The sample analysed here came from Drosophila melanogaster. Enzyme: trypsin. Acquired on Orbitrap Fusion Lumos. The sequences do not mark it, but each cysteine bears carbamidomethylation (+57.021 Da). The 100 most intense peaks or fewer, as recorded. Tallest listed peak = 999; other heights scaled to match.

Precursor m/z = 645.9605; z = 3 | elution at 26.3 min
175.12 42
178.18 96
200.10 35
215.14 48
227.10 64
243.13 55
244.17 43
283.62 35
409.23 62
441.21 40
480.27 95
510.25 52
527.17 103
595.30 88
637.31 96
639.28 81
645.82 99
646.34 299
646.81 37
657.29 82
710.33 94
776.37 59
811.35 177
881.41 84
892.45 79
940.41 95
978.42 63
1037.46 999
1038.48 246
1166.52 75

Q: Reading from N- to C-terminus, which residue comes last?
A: R (arginine).

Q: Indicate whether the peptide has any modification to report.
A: No, none.

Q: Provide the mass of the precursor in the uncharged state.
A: A neutral mass of 1934.860 Da follows from (m/z − 1.00728) × 3.

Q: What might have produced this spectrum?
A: QDANDIIEPETDDAPHR (99%)

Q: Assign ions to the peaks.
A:
m/z 1037.46: y9
m/z 811.35: y7
m/z 527.17: b5-NH3
m/z 480.27: y4
m/z 940.41: y8
m/z 710.33: y6
m/z 595.30: y5
m/z 881.41: b8-H2O
m/z 657.29: b6
m/z 639.28: b6-H2O
m/z 1166.52: y10
m/z 227.10: internal-EP
m/z 409.23: y3
m/z 243.13: internal-IE
m/z 175.12: y1

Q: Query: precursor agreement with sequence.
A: The theoretical value, m/z 645.9608, yields a relative error of -0.5 ppm.